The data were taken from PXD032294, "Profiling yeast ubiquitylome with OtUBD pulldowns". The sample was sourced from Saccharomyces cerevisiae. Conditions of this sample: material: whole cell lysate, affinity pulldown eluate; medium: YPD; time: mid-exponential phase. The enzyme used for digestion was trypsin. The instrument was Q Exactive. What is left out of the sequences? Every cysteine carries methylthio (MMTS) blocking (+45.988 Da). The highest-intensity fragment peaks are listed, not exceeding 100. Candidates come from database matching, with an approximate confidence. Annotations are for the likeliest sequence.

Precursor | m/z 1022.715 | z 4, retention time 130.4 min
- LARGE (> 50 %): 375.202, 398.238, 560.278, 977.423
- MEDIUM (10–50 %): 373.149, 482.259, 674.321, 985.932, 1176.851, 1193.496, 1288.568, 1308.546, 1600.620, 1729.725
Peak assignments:
  375.202 b3
  560.278 y5
  674.321 y6
  977.423 y9
  985.932 y17++
  1176.851 b31+++
  1193.496 y11
  1308.546 y12
  1600.620 y14
Sequence: NIFVSPSLTEIDKVDDNDDLKEYEN[+0.9840]SESSENPNSSR
Match probability: 55%
Precursor neutral mass: 4086.831 Da